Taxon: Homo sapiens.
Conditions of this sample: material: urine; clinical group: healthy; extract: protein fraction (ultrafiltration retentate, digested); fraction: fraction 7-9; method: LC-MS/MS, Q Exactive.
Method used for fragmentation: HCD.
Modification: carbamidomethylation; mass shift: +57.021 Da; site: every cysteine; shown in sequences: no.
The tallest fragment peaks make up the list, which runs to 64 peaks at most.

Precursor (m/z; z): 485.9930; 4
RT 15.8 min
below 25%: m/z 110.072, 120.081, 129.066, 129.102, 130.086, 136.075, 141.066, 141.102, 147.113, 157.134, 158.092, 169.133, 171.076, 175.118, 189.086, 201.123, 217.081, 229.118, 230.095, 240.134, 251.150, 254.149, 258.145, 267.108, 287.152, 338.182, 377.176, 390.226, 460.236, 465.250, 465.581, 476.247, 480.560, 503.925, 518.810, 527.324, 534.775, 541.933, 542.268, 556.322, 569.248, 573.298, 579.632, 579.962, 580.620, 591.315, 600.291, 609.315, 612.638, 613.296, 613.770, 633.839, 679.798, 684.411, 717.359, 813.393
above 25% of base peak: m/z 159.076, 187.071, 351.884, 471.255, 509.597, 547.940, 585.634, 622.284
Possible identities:
  DALDDQDDGRRKPGIGGR: 99%
Modifications: none
Theoretical neutral mass: 1939.9460 Da
Error: -1.6 ppm
Taxon: Homo sapiens
Annotated peaks:
* 158.09 = y1-NH3+
* 159.08 = a2+
* 175.12 = y1+
* 187.07 = b2+
* 201.12 = internal LD-CO
* 229.12 = internal LD
* 351.88 = y10+++
* 390.23 = y11+++
* 471.26 = y13+++
* 509.60 = y14+++
* 518.81 = y10-NH3++
* 527.32 = y10++
* 547.94 = y15+++
* 556.32 = y6+
* 585.63 = y16+++
* 609.32 = y17+++
* 633.84 = y12-NH3++
* 684.41 = y7+